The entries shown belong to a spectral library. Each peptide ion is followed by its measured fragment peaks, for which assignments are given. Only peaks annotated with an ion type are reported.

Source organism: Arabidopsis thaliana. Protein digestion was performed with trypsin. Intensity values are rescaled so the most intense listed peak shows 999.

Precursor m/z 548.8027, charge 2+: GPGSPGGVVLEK
147.1123 93 y1
155.0806 189 b2
212.1021 151 b3
214.1180 39 internal-GGV
224.1022 33 internal-PGS-H2O
242.1130 63 internal-PGS
258.1427 36 y2-H2O
271.1389 135 a4
276.1546 36 y2
281.1235 201 b4-H2O
299.1346 189 b4
311.1704 144 internal-PGGV
389.2382 109 y3
399.7378 94 y8 2+
410.2378 132 internal-PGGVV
488.3047 86 y4
523.3211 88 internal-PGGVVL
539.7954 33 p-H2O 2+
644.3917 36 y6
701.4136 129 y7
798.4683 999 y8
942.5220 246 y10
Confidence: 99%

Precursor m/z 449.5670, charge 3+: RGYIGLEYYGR
158.0931 42 y1-NH3
175.1188 123 y1
232.1385 214 y2
243.1333 38 internal-LE
274.1548 39 b5 2+
279.6376 45 y4 2+
349.1977 69 a3
377.1943 244 b3
378.1773 62 y3-NH3
395.2042 459 y3
462.2860 152 a4
490.2774 99 b4
519.3010 153 a5
547.2994 999 b5
558.2676 700 y4
632.3893 337 a6
660.3788 370 b6
669.2952 185 y5-H2O
687.3105 559 y5
761.4286 132 a7
789.4288 267 b7
857.4116 54 y7
Confidence: 99%

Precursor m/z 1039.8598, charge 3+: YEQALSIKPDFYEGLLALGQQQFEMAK
147.1132 107 y1
293.1115 61 b2
313.1548 52 y5 2+
349.1922 147 y3
421.1727 118 b3
492.2079 71 b4
605.2975 68 b5
625.3026 101 y5
736.3357 86 y6-NH3
821.3924 207 b14 2+
869.4277 81 b15-NH3 2+
881.4196 104 y7
1009.4791 106 y8
1066.4985 999 y9
1179.5736 417 y10
1250.6266 346 y11
Confidence: 99%

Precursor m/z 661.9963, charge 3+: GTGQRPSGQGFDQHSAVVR
159.0762 94 b2
175.1187 276 y1
258.1443 106 internal-SAV
334.6935 228 y6 2+
389.7170 210 y7-H2O 2+
390.2069 394 y7-NH3 2+
444.2896 278 y4
500.2544 172 b5
531.3229 999 y5
656.3235 273 p-NH3 3+
668.3820 585 y6
727.3302 110 b14 2+
742.8655 97 y14 2+
770.8509 102 b15 2+
779.4169 135 y7-NH3
796.4398 249 y7
806.3647 220 b16 2+
869.4177 184 b9
911.4671 363 y8
926.4350 290 b10
1073.5049 63 b11
1115.5544 98 y10
1171.5046 81 b12-NH3
1188.5338 869 b12
1316.5942 254 b13
Confidence: 99%

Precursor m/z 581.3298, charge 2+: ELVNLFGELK
147.1119 83 y1
187.0712 55 internal-GE
214.1180 158 internal-VN
215.1384 929 a2
243.1329 364 b2
260.1960 272 y2
324.1901 77 b3-H2O
334.1374 95 internal-FGE
342.2027 44 b3
375.2000 82 internal-NLF
438.2300 78 b4-H2O
446.2606 405 y4
551.3184 102 b5-H2O
593.3273 760 y5
706.4123 371 y6
803.4236 176 y7-NH3
820.4515 999 y7
919.5197 736 y8
Confidence: 99%